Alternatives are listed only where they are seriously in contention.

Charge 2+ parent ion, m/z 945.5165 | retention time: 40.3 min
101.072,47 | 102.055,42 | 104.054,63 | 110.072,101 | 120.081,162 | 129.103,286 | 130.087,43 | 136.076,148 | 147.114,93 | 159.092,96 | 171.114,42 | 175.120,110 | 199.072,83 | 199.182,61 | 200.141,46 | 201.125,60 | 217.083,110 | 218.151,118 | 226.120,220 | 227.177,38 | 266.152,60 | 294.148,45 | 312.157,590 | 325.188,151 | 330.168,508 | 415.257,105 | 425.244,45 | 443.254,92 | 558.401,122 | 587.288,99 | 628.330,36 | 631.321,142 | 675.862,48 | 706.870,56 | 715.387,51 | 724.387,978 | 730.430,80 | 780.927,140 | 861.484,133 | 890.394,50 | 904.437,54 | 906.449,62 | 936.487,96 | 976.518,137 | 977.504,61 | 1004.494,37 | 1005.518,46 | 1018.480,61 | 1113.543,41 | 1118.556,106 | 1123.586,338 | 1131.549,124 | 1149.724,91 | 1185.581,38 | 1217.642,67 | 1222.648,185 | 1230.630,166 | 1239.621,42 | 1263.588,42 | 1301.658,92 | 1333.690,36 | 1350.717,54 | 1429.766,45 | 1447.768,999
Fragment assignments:
y13 1447.768
y13^2 724.387
b3-18 312.157
b3 330.168
y10 1123.586
y1-18 129.103
int PQ 226.120
y11 1222.648
imm(F) 120.081
int PQV 325.188
y14^2 780.927
y9 976.518
y8 861.484
y5 558.401
y2 218.151
b2 217.083
a4 415.257
int PQVFD 587.288
y1 147.114
b4 443.254
b2-18 199.072
imm(M) 104.054
int LL-28 199.182
y2-17 201.125
y12 1350.717
y13-18^2 715.387
y12^2 675.862
imm(Q) 101.072
y2-18 200.141
b4-18 425.244
y13-18 1429.766
y1-17 130.087
a1 102.055
int VA 171.114
int LL 227.177
y12-17 1333.690
Putative peptide: ESLLPQVFDMGDKLVAK
Estimated confidence: almost certain, 99%
PTMs: none
Chemical formula: C85H140N20O26S
Calculated mass: 1888.9968 Da
Mass error: +11.4 ppm
Share of listed intensity explained: 75%
Bonds covered: 11 of 16
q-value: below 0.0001
Protein match: 5-formaminoimidazole-4-carboxamide-1-(beta)-D-ribofuranosyl 5'-monophosphate synthetase (purP, Q6LXH8)
Protein positions: 265-281
Precursor neutral mass: 1889.018 Da

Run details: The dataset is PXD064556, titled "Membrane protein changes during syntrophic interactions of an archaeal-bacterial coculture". The study covers Nitratidesulfovibrio vulgaris str. Hildenborough and Methanococcus maripaludis S2. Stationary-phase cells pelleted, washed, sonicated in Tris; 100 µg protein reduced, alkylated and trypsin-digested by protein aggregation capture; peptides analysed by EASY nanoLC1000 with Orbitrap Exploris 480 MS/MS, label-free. Sample conditions: material: whole cells; medium: CCMA medium, anaerobic, 37 °C; time: stationary phase. Enzyme: trypsin. Precursors were fragmented using HCD; instrument: Orbitrap Exploris 480.